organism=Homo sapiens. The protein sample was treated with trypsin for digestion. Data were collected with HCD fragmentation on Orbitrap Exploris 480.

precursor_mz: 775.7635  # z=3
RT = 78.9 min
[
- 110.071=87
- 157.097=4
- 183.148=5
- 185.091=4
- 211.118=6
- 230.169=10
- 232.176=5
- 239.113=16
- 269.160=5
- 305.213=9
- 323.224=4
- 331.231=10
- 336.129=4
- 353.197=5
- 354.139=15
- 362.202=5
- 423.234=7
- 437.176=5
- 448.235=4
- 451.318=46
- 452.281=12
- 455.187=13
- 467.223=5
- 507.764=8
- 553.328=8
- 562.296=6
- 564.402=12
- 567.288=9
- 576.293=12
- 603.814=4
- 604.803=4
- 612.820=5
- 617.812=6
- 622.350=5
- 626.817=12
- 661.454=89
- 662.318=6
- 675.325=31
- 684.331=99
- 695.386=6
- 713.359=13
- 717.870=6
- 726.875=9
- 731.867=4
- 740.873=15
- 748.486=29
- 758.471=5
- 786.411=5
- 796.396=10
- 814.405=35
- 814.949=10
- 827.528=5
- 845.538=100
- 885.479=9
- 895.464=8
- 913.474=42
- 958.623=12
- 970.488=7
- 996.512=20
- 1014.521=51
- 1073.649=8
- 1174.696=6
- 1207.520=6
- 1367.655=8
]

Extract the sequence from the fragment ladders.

The precursor appears at m/z 775.7635 with charge 3+; its neutral mass is 2324.269 Da.

Series: y; read from: C-terminus; start: water plus a proton (19.018):
y1 451.318: +432.300 = K(+304.21)
y2 564.402: +113.084 = L/I
y3 661.454: +97.052 = P
y4 748.486: +87.032 = S
y5 845.538: +97.052 = P
y6 958.623: +113.085 = L/I
y7 1073.649: +115.026 = D
y8 1174.696: +101.047 = T
Step from the final y ion to the whole peptide (MH+): 1150.58 = an open gap

b ladder, starting at 1.007 for a proton, read from the N-terminus:
b1 452.281: +451.274 = F with the terminal +304.21
b2 553.328: +101.047 = T
b3 713.359: +160.031 = C(+57.02)
b4 814.405: +101.046 = T
b5 913.474: +99.069 = V
b6 1014.521: +101.047 = T
b ion 1367.655: +353.134 = an open gap

b 1014.521 plus y 1174.696 differs from the neutral mass plus two protons by 137.07 = H

The peptide matched here is (+304.21)-FTC(+57.02)TVTHTDLPSPLK(+304.21); its mass is calculated as 2324.270 Da. Note that the steps do not separate L from I.

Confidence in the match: almost certain, 99%
Assignments: 110.071 imm. H | 157.097 PS-28 internal | 185.091 PS internal | 211.118 TH-28 internal | 239.113 TH internal | 305.213 whole tag | 331.231 y3^2+ | 336.129 HTD-18 internal | 354.139 HTD internal | 451.318 y1 | 452.281 b1 | 455.187 THTD internal | 467.223 HTDL internal | 553.328 b2 | 564.402 y2 | 567.288 b7-18^2+ | 576.293 b7^2+ | 617.812 b8-18^2+ | 626.817 b8^2+ | 661.454 y3 | 675.325 b9-18^2+ | 684.331 b9^2+ | 713.359 b3 | 731.867 b10-18^2+ | 740.873 b10^2+ | 748.486 y4 | 786.411 a4 | 796.396 b4-18 | 814.405 b4 | 827.528 y5-18 | 845.538 y5 | 885.479 a5 | 895.464 b5-18 | 913.474 b5 | 958.623 y6 | 996.512 b6-18 | 1014.521 b6 | 1073.649 y7 | 1174.696 y8 | 1367.655 b9